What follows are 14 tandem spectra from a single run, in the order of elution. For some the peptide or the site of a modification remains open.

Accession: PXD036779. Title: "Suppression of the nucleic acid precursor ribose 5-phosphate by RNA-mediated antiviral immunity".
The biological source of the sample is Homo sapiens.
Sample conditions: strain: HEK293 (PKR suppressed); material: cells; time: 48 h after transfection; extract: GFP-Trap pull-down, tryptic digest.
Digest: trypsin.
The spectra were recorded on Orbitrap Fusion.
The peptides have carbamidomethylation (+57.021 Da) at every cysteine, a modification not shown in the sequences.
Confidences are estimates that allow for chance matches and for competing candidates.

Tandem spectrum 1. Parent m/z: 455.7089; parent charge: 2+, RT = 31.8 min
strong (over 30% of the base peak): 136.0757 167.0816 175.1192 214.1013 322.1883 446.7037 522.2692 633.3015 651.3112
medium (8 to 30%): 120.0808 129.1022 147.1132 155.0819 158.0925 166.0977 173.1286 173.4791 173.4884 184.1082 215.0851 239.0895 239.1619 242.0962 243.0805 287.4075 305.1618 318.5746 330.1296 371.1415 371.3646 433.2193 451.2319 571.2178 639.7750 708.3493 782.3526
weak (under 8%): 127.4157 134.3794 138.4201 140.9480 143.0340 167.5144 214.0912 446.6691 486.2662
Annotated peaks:
175.1192  y1
322.1883  y2
451.2319  y3
522.2692  y4
651.3112  y5
782.3526  y6
158.0925  y1-NH3
305.1618  y2-NH3
433.2193  y3-H2O
633.3015  y5-H2O
242.0962  b2-H2O
243.0805  b2-NH3
371.1415  b3-H2O
571.2178  b5-H2O
446.7037  p-H2O++
330.1296  int EAE
120.0808  imm(F)
Best candidate: QMEAEFR (99%)
Modifications: none; Theoretical neutral mass: 909.4015 Da; Protein: Endoribonuclease Dicer (DICER1, Q9UPY3); Location: 493-499; Residues whose order the peaks leave open: none

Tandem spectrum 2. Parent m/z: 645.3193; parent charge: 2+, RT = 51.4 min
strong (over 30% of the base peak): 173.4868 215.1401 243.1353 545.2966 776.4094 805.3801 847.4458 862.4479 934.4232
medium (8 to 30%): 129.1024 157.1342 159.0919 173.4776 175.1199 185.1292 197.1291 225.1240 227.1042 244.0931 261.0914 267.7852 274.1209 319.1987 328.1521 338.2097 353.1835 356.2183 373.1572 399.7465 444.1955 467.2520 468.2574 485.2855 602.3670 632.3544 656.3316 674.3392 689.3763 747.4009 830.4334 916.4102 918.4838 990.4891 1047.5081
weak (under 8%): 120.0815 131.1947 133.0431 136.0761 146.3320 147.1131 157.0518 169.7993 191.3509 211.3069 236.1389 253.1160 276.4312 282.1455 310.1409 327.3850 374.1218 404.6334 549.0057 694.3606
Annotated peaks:
147.1131  y1
319.1987  y3
545.2966  y5
674.3392  y6
805.3801  y7
934.4232  y8
1047.5081  y9
243.1353  b2
356.2183  b3
129.1024  y1-H2O
656.3316  y6-H2O
916.4102  y8-H2O
225.1240  b2-H2O
338.2097  b3-H2O
467.2520  b4-H2O
215.1401  a2
227.1042  int EP
261.0914  int EM
310.1409  int PET-H2O
328.1521  int PET
Best candidate: ELLEMEPETAK (99%)
Modifications: none; Theoretical neutral mass: 1288.6221 Da; Protein: Endoribonuclease Dicer (DICER1, Q9UPY3); Location: 1856-1866; Residues whose order the peaks leave open: E1-L2, P7-E8, T9-A10

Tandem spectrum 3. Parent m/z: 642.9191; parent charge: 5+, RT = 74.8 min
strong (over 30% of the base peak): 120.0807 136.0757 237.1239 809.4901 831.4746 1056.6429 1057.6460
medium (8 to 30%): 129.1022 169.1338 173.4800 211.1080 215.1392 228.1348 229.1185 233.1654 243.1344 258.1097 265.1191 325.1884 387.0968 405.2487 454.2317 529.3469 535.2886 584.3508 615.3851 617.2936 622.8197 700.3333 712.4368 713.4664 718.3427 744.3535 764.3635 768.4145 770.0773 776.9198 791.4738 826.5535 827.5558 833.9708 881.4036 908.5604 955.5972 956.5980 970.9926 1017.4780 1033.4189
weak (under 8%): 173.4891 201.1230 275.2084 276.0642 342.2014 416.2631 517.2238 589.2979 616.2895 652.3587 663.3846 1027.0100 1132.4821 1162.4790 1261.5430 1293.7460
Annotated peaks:
275.2084  y2
615.3851  y5
712.4368  y6
809.4901  y7
405.2487  y7++
908.5604  y8
1293.7460  y11
776.9198  y13++
970.9926  y16++
265.1191  b2
589.2979  b5
718.3427  b6
881.4036  b7
129.1022  y1-H2O
791.4738  y7-H2O
768.4145  y13-NH3++
1027.0100  y17-NH3++
700.3333  b6-H2O
237.1239  a2
325.1884  int PVQ
454.2317  int PVQE
517.2238  int MTHF
535.2886  int PPPKD
617.2936  int PVQEY
663.3846  int PPPKDK
764.3635  int PVQEYF
120.0807  imm(F)
136.0757  imm(Y)
Best candidate: TYPVQEYFLEDCIQMTHFVPPPKDKK (90%)
Modifications: only the fixed ones; Theoretical neutral mass: 3209.5566 Da; Protein: ATP-dependent RNA helicase A (DHX9, Q08211); Location: 567-592; Residues whose order the peaks leave open: T1-Y2, P3-Q5, F8-E10, D11-I13, Q14-M15, T16-F18, P22-D24

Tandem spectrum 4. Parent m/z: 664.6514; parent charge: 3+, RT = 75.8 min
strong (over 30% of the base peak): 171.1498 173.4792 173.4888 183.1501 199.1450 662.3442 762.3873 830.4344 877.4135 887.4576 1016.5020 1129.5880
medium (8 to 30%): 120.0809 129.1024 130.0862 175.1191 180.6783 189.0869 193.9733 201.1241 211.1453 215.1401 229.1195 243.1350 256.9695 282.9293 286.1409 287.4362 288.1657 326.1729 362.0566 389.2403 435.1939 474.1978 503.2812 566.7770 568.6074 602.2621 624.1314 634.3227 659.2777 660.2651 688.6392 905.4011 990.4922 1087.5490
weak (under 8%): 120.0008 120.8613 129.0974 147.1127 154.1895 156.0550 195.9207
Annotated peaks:
147.1127  y1
389.2403  y3
503.2812  y4
634.3227  y5
762.3873  y7
877.4135  y8
990.4922  y9
1087.5490  y10
905.4011  b8
129.1024  y1-H2O
130.0862  y1-NH3
474.1978  b4-H2O
602.2621  b5-H2O
659.2777  b6-H2O
660.2651  b6-NH3
286.1409  int GLD
326.1729  int LDP
120.0809  imm(F)
Best candidate: QFSEQGLDPIDGAMNIEK (90%)
Modifications: none; Theoretical neutral mass: 1990.9306 Da; Protein: Double-stranded RNA-binding protein Staufen homolog 2 (STAU2, Q9NUL3); Location: 518-535; Residues whose order the peaks leave open: Q1-D8, G12-A13, I16-E17

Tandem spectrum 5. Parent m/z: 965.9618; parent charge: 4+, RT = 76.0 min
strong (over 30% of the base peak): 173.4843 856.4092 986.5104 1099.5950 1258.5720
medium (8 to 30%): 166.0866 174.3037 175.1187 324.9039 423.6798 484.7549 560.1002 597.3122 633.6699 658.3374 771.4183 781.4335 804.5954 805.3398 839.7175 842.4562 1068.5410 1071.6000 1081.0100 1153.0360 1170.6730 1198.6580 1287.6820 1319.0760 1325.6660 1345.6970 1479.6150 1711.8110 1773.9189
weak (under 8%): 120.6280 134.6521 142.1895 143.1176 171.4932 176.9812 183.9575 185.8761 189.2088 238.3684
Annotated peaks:
175.1187  y1
597.3122  y5
781.4335  y7
1068.5410  y10
1711.8110  y15
856.4092  y15++
1258.5720  y23++
658.3374  b5
771.4183  b6
842.4562  b7
986.5104  b9
1099.5950  b10
1198.6580  b11
1345.6970  b12
484.7549  b9-H2O++
1071.6000  a10
1170.6730  a11
Best candidate: RVLECLASGIVM[Oxidation]PDGSGIYDPCEKEATDAIGHLDR (90%)
Modifications: oxidation on M12; Theoretical neutral mass: 3859.8179 Da; Protein: Interleukin enhancer-binding factor 3 (ILF3, Q12906); Location: 274-308; Residues whose order the peaks leave open: R1-C5, S8-G9, P13-D20, P21-E25, A26-D28, A29-I30, G31-D34

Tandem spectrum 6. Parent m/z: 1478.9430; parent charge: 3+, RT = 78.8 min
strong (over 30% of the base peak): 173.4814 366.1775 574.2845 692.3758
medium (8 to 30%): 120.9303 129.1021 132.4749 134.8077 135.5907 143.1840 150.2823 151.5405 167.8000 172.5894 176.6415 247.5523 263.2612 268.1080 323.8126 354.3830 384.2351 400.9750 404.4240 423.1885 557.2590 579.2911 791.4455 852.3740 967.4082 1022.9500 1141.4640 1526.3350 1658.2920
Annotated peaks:
574.2845  y5
852.3740  y7
967.4082  y8
1141.4640  y10
366.1775  b3
579.2911  b5
692.3758  b6
791.4455  b7
129.1021  y1-H2O
557.2590  y5-NH3
Best candidate: LDHVNIVHYNGCWDGFDYDPETSDDSLESSDYDPENSK (60%)

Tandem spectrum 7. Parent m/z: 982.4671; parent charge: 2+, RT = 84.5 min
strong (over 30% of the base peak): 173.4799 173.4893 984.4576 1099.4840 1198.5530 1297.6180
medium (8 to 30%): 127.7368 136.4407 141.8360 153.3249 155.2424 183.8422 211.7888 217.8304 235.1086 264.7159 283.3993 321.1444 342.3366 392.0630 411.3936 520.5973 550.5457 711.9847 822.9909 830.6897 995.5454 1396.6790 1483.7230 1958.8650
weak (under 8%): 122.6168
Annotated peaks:
984.4576  y9
1099.4840  y10
1198.5530  y11
1297.6180  y12
1396.6790  y13
1483.7230  y14
235.1086  b2
Best candidate: SFVM[Oxidation]SVVVDGQFFEGSGR (90%)
Modifications: oxidation on M4; Theoretical neutral mass: 1962.9146 Da; Protein: Double-stranded RNA-specific editase 1 (ADARB1, P78563); Location: 262-279; Residues whose order the peaks leave open: S1-F2, V3-M4, G10-R18

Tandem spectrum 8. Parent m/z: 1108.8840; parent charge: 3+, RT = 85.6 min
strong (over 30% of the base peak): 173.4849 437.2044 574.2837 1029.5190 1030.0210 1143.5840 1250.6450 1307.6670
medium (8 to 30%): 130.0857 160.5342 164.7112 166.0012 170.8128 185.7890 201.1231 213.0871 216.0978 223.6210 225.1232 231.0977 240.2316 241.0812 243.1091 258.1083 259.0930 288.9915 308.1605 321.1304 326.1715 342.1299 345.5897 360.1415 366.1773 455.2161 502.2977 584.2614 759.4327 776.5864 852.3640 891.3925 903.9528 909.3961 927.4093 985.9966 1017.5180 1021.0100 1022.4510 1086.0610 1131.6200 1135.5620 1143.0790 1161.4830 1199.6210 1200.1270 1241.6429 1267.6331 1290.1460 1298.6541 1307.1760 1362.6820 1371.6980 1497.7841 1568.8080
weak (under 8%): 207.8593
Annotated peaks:
502.2977  y4
759.4327  y6
1017.5180  y8
985.9966  y16++
1029.5190  y17++
1086.0610  y18++
1143.0790  y19++
1199.6210  y20++
1307.1760  y22++
225.1232  b2
326.1715  b3
455.2161  b4
584.2614  b5
927.4093  b8
1267.6331  b11
130.0857  y1-NH3
1241.6429  y10-NH3
903.9528  y15-NH3++
1021.0100  y17-NH3++
1298.6541  y22-NH3++
1362.6820  y23-NH3++
308.1605  b3-H2O
437.2044  b4-H2O
909.3961  b8-H2O
342.1299  int TEE-H2O
360.1415  int TEE
1030.0210  y17++ isotope
1143.5840  y19++ isotope
1200.1270  y20++ isotope
1307.6670  y22++ isotope
Best candidate: [Gln->pyro-Glu]-QLTEEQNTLNISFQQATHQLEEKENQIK (90%)
Modifications: cyclisation to pyroglutamate on the N-terminus; Theoretical neutral mass: 3323.6270 Da; Protein: Golgin subfamily A member 4 (GOLGA4, Q13439); Location: 1280-1307; Residues whose order the peaks leave open: Q1-L2, N7-T8, F13-L20, K23-E24, N25-K28

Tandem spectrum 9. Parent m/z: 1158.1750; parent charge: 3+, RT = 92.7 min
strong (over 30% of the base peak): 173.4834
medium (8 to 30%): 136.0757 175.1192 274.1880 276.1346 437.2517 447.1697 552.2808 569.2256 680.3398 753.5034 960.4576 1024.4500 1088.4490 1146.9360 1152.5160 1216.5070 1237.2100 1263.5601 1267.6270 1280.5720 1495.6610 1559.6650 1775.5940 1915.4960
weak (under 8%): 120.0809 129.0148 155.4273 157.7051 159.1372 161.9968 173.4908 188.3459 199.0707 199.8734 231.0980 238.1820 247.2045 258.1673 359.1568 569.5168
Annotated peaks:
175.1192  y1
274.1880  y2
437.2517  y3
552.2808  y4
680.3398  y5
1088.4490  y8
1216.5070  y9
1559.6650  y12
231.0980  b2
447.1697  b4
1024.4500  y8-CH4SO
1280.5720  y10-CH4SO
1495.6610  y12-CH4SO
1152.5160  p-NH3+++
120.0809  imm(F)
136.0757  imm(Y)
Best candidate: TEESSAVQYFQFYGYLSQQQNM[Oxidation]M[Oxidation]QDYVR (90%)
Modifications: oxidation on M22 and oxidation on M23; Theoretical neutral mass: 3471.5024 Da; Protein: Histone-arginine methyltransferase CARM1 (CARM1, Q86X55); Location: 141-168; Residues whose order the peaks leave open: T1-E2, E3-S4, S5-L16, S17-Q19, N21-M23

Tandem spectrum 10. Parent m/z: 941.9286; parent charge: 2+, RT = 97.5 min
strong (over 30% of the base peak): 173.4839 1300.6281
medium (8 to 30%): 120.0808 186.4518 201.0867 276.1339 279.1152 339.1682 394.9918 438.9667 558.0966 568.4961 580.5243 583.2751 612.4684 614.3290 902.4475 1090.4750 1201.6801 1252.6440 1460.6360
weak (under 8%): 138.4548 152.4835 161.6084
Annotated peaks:
583.2751  y5
1090.4750  y9
1300.6281  y11
1460.6360  y12
276.1339  b3
120.0808  imm(F)
Best candidate: AGFFCPICSLFYSGEK (90%)
Modifications: only the fixed ones; Theoretical neutral mass: 1881.8430 Da; Protein: Zinc finger protein 638 (ZNF638, Q14966); Location: 1926-1941; Residues whose order the peaks leave open: A1-F3, P6-I7, C8-F11, Y12-K16

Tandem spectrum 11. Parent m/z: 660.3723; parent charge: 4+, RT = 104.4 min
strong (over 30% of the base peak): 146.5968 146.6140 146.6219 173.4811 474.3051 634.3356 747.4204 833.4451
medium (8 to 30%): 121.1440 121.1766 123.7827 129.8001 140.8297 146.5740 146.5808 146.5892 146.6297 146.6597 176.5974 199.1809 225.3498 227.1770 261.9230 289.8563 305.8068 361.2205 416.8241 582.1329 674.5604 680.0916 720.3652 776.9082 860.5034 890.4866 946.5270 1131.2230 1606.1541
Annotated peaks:
361.2205  y3
474.3051  y4
634.3356  y5
747.4204  y6
860.5034  y7
227.1770  b2
833.4451  b15++
946.5270  b17++
199.1809  a2
Best candidate: LLVDSKDDERVPALNLLICLVSR (90%)
Modifications: only the fixed ones; Theoretical neutral mass: 2637.4524 Da; Protein: Gem-associated protein 2 (GEMIN2, O14893); Location: 246-268; Residues whose order the peaks leave open: V3-N15, V21-R23

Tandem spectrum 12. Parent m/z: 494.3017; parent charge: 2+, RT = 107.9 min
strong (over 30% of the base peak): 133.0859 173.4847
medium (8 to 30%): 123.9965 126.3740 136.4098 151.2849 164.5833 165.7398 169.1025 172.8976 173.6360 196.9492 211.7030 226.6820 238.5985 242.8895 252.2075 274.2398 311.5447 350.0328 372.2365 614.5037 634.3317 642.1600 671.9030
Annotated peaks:
372.2365  b3
Best candidate: KSRIDQLK (60%)

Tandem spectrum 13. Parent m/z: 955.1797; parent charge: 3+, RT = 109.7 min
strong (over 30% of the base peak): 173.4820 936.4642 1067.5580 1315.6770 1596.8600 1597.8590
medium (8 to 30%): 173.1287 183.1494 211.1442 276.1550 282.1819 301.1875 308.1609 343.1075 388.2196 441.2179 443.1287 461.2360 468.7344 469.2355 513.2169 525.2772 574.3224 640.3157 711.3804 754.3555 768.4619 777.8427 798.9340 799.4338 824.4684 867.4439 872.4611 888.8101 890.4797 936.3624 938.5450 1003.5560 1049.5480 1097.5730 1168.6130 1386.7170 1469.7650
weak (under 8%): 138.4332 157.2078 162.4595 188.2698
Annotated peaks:
276.1550  y2
461.2360  y4
574.3224  y5
711.3804  y6
824.4684  y7
1097.5730  y9
1168.6130  y10
1315.6770  y11
1386.7170  y12
1596.8600  y14
798.9340  y14++
1067.5580  b10
890.4797  y16-NH3++
1003.5560  y18-H2O++
936.4642  b9-H2O
1049.5480  b10-H2O
173.1287  a2
183.1494  int LP-CO
211.1442  int LP
282.1819  int PLA
441.2179  int PPVM[Oxidation]
640.3157  int PPVM[Oxidation]AQ
1597.8590  y14 isotope
Best candidate: SLPPVM[Oxidation]AQNLSIPLAFACLLHLANEK (90%)
Modifications: oxidation on M6; Theoretical neutral mass: 2862.5136 Da; Protein: Condensin complex subunit 2 (NCAPH, Q15003); Location: 697-722; Residues whose order the peaks leave open: S1-L10, S11-I12, P13-L14, C18-L19, A23-N24, E25-K26

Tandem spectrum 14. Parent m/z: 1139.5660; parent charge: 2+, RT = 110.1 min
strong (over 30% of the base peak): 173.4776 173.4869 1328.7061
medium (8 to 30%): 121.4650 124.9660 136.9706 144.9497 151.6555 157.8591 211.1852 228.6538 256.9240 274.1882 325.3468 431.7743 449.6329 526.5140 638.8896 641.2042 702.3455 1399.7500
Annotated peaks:
274.1882  y2
702.3455  y6
1328.7061  y12
1399.7500  y13
Best candidate: IPDQDFYASVLDVLTPDDVR (60%)